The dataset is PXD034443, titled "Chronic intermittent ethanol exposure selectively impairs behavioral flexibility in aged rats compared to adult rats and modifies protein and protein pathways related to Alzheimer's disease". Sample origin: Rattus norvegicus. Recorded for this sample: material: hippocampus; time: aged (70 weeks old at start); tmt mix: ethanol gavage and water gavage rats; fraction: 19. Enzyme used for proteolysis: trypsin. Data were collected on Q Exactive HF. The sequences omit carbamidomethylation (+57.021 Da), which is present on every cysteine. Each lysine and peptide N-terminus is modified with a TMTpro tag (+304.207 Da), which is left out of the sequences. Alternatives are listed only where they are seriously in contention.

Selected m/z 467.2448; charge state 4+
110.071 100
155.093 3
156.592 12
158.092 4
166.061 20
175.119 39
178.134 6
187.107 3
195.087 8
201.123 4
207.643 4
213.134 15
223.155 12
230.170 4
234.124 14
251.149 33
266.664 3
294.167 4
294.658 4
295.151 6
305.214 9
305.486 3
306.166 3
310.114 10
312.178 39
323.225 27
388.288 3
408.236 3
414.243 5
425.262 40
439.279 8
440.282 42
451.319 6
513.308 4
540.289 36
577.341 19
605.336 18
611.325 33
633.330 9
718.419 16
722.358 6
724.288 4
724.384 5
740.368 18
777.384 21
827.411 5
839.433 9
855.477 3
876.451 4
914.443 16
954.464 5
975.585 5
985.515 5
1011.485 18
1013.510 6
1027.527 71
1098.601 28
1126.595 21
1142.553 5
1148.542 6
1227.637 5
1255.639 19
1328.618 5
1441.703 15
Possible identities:
1) LHYHGDVEADLHR (very strong, 99%)
Modifications: only the fixed ones
Elemental formula: C76[13C]7H125N23[15N]2O24
Calculated monoisotopic mass: 1864.9505 Da
Mass error: -0.2 ppm
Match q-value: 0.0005
Organism: Rattus norvegicus
Precursor neutral mass: 1864.950 Da
Ions assigned:
- Imm-H, 110.07
- b6, 1027.53
- y3, 425.26
- y1, 175.12
- y2, 312.18
- y4, 540.29
- int LH, 251.15
- y5, 611.33
- a7, 1098.60
- b7, 1126.60
- b8, 1255.64
- y9, 1011.49
- y6, 740.37
- b3, 718.42
- b10, 1441.70
- y3²⁺, 213.13
- int LH-CO, 223.16
- y2²⁺, 156.59
- int HGD, 310.11
- whole tag, 305.21
- y7, 839.43
- int HG, 195.09
- y6-H2O, 722.36
- y2-NH3, 295.15
- y10, 1148.54
- a8, 1227.64
- y8, 954.46
- y2-H2O, 294.17
- y1-NH3, 158.09
- y5²⁺, 306.17
- b4, 855.48
- y3-NH3, 408.24